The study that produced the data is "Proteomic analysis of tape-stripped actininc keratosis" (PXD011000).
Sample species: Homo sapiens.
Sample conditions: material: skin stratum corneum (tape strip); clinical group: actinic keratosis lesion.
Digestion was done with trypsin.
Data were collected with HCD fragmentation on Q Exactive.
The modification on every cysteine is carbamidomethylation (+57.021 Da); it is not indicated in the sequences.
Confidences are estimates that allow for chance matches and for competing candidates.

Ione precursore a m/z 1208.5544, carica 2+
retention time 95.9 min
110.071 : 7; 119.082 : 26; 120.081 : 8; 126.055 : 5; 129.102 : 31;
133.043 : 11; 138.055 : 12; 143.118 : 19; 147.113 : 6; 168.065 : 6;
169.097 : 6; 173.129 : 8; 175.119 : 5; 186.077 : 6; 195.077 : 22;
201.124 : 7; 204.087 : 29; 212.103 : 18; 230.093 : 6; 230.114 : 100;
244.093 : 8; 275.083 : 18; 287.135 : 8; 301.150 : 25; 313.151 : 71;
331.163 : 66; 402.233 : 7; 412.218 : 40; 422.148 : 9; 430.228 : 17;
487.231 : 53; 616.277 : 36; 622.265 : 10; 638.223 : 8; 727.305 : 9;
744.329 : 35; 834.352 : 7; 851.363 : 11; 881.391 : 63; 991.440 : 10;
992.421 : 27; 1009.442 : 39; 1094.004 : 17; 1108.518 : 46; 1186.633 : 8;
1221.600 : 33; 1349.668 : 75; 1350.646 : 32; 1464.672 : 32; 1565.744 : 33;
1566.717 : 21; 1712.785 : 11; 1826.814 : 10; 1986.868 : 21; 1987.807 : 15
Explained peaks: y1 +K (147.113), y3 +D(-18.01)G (301.150), y4 +W (487.231), y5 +E (616.277), y6 +Q (744.329), y7 +H (881.391), y8 +Q (1009.442), y9 +V (1108.518), y10 +L (1221.600), y12 +GA (1349.668), y13 +D (1464.672), y14 +T (1565.744), y15 +F (1712.785), y16 +N (1826.814), y17 +C (1986.868), y19++ +TV (1094.004), b2 +TQ (230.114), b3 +T (331.163), b4 +V (430.228), b7 +CNF (851.363), y1-H2O (129.102), y6-NH3 (727.305), y8-H2O (991.440), y8-NH3 (992.421), b2-H2O (212.103), b3-H2O (313.151), b4-H2O (412.218), b7-NH3 (834.352), a4 (402.233), internal TV-CO (173.129), internal TV (201.124), internal DGA (244.093), internal CN (275.083), internal CNF (422.148), Imm-H (110.071), Imm-F (120.081), Imm-C(cam) (133.043)
Rank 1: TQTVCNFTDGALVQHQEWD(-18.01)GK (high, 85%) / something else (very low, 15%)
Precursor mass error: +1.2 ppm; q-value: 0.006; Observed mass: 2415.094 Da; Stretches of unproven order: T1-Q2, G10-A11, D19-G20